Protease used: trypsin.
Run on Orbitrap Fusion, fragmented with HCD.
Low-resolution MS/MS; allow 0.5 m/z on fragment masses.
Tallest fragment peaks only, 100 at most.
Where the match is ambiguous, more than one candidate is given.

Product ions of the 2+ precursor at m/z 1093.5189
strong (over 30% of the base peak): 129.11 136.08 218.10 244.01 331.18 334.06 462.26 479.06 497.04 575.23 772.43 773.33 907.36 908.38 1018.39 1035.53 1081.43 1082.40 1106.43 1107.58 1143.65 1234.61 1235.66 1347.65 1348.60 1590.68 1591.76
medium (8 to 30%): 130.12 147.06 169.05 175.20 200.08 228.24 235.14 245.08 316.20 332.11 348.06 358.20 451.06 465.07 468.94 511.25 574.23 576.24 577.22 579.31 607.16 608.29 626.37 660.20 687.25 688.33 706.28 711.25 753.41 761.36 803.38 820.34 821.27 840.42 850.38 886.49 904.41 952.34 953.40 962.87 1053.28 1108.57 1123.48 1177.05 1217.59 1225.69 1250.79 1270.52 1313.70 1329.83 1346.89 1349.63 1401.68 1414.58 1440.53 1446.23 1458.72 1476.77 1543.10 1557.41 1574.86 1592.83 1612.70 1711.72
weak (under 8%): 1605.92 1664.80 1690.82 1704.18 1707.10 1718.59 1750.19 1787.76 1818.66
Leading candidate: MDSYVDQLQAQGGSMIMLAK [0.99]
Modifications: none; Precursor error: +0.7 ppm; Matched intensity: 42%; Backbone bonds with an ion: 16 of 19; Observed mass: 2185.023 Da
Ion assignments: y1 147.06, y2 218.10, y3 331.18, y4 462.26, y5 575.23, y6 706.28, y8 850.38, y9 907.36, y10 1035.53, y11 1106.43, y12 1234.61, y13 1347.65, y15 1590.68, b3 334.06, b4 497.04, b6 711.25, b8 952.34, y1-H2O 129.11, y2-H2O 200.08, y12-NH3 1217.59, y14-NH3 1458.72, b4-H2O 479.06, b7-H2O 821.27, a10 1123.48, imm Y 136.08, y11 13C 1107.58, y12 13C 1235.66, y15 13C 1591.76